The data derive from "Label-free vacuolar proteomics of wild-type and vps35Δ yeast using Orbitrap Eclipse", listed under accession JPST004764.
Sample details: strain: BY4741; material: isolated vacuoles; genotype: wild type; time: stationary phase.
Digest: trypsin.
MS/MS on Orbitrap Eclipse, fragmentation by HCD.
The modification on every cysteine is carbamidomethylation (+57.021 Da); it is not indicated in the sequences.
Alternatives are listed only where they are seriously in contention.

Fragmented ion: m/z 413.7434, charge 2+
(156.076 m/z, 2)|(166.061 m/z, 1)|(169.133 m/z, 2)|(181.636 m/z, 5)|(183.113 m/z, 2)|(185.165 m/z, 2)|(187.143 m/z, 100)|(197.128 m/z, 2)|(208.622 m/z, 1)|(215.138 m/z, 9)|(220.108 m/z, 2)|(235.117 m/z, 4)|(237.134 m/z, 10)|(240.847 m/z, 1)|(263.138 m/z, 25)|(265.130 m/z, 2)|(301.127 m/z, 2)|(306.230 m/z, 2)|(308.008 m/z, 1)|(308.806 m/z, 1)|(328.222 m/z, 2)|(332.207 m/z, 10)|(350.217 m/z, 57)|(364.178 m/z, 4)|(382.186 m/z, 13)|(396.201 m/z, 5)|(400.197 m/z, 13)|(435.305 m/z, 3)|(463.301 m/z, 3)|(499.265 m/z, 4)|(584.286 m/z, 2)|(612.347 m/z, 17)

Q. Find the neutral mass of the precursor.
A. From (m/z − 1.00728) × 2 we get 825.472 Da.

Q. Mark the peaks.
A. y(2) 263.14, y(3) 400.20, y(4) 499.27, y(5) 612.35, b(2) 215.14, b(3) 328.22, y(3)-H2O 382.19, b(2)-H2O 197.13, a(2) 187.14, int(HP) 235.12, int(VH) 237.13, int(LVH) 350.22, int(LLVH) 463.30

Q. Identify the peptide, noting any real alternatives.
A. TLLVHPF, 0.95

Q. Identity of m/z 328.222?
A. What appears at m/z 328.222 is b(3), namely the first 3 residues (TLL), charge 1+.

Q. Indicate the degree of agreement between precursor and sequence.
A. The deviation from the calculated m/z of 413.7447 is -3.2 ppm.